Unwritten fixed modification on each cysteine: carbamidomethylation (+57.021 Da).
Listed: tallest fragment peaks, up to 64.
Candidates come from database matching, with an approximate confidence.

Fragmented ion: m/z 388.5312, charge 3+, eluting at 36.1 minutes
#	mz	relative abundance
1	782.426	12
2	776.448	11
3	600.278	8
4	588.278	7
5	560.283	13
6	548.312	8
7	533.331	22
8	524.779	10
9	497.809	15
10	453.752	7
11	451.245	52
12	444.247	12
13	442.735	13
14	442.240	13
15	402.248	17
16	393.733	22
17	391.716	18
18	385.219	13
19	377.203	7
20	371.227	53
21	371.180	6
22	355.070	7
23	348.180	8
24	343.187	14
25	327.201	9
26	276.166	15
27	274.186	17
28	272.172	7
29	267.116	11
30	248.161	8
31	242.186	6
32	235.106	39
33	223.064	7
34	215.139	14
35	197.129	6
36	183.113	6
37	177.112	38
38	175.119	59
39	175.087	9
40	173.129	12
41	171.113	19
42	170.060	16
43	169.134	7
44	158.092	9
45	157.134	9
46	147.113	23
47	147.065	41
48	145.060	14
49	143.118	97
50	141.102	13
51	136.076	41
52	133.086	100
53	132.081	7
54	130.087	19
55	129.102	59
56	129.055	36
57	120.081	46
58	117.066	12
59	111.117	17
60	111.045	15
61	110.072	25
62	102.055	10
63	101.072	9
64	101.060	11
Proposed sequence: DFDREVQVR, probability 99%
Molecular formula: C49H78N16O17 | Monoisotopic mass: 1162.5731 Da | Precursor error: -1.1 ppm | Intensity explained: 26% | Backbone bonds with an ion: 6 of 8 | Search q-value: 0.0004 | Protein match: Borealin (Cdca8, Q8BHX3) | Position in protein: 27-35 | Organism: Mus musculus | Precursor neutral mass: 1162.572 Da | Residues whose order the peaks leave open: R4-V6
Fragment assignments:
| m/z | ion |
|---|---|
| 101.072 | imm. Q |
| 102.055 | imm. E |
| 120.081 | imm. F |
| 158.092 | y1-NH3 |
| 175.119 | y1 |
| 235.106 | a2 |
| 274.186 | y2 |
| 327.201 | VQV internal |
| 385.219 | y3-NH3 |
| 393.733 | y6²⁺ |
| 402.248 | y3 |
| 442.240 | y7-H2O²⁺ |
| 442.735 | y7-NH3²⁺ |
| 451.245 | y7²⁺ |
| 524.779 | y8²⁺ |

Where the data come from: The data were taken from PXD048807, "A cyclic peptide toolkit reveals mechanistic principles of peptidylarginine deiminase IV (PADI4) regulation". The material is from Mus musculus. Recorded for this sample: strain: E14 mouse embryonic stem cells; material: cell lysate; genotype: stable expression of human PADI4; extract: cyclic peptide pull-down. Protein cleavage by trypsin. Instrument: Q Exactive; fragmentation: HCD.